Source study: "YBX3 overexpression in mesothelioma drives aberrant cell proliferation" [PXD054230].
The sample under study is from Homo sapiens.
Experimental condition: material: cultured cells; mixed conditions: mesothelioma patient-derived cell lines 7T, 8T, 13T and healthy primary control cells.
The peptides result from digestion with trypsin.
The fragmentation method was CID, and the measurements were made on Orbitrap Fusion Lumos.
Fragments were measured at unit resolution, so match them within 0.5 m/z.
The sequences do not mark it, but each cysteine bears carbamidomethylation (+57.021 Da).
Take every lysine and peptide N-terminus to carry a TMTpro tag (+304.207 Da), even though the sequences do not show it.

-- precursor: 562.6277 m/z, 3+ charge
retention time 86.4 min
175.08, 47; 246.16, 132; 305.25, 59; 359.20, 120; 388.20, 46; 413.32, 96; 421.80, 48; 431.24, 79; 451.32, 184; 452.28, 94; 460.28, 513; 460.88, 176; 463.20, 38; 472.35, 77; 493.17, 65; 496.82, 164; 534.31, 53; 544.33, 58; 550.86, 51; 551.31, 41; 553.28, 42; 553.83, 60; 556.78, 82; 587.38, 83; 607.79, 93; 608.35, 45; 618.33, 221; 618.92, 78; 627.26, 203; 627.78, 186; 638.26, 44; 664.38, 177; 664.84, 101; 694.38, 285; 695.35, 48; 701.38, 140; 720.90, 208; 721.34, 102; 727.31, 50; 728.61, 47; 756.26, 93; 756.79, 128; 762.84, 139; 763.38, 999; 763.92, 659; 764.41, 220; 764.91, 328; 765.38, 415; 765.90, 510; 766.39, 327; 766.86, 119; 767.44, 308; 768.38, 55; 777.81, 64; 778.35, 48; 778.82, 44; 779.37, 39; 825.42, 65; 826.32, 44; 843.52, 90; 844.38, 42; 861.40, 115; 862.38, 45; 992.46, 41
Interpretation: FLEMCNDLLAR (strong)
Mods: only the fixed ones
Calculated mass: 1684.8601 Da
Precursor mass error: +0.7 ppm
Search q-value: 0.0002
Taxon: Homo sapiens
Observed mass: 1684.861 Da
Interpreted peaks:
175.08, 47 y1; 246.16, 132 y2; 305.25, 59 ?; 359.20, 120 y3; 388.20, 46 ?; 413.32, 96 b4 2+; 421.80, 48 ?; 431.24, 79 y7 2+; 451.32, 184 ?; 452.28, 94 ?; 460.28, 513 ?; 460.88, 176 ?; 463.20, 38 ?; 472.35, 77 y4; 493.17, 65 b5 2+; 496.82, 164 y8 2+; 534.31, 53 ?; 544.33, 58 ?; 550.86, 51 ?; 551.31, 41 ?; 553.28, 42 ?; 553.83, 60 ?; 556.78, 82 prec-H2O 3+; 587.38, 83 y5; 607.79, 93 b7 2+; 608.35, 45 ?; 618.33, 221 ?; 618.92, 78 ?; 627.26, 203 ?; 627.78, 186 ?; 638.26, 44 ?; 664.38, 177 b8 2+; 664.84, 101 ?; 694.38, 285 b3; 695.35, 48 b3 iso1; 701.38, 140 y6; 720.90, 208 b9 2+; 721.34, 102 ?; 727.31, 50 ?; 728.61, 47 ?; 756.26, 93 ?; 756.79, 128 b10 2+; 762.84, 139 ?; 763.38, 999 ?; 763.92, 659 ?; 764.41, 220 ?; 764.91, 328 ?; 765.38, 415 ?; 765.90, 510 ?; 766.39, 327 ?; 766.86, 119 ?; 767.44, 308 ?; 768.38, 55 ?; 777.81, 64 ?; 778.35, 48 ?; 778.82, 44 ?; 779.37, 39 ?; 825.42, 65 b4; 826.32, 44 b4 iso1; 843.52, 90 ?; 844.38, 42 ?; 861.40, 115 y7; 862.38, 45 y7 iso1; 992.46, 41 y8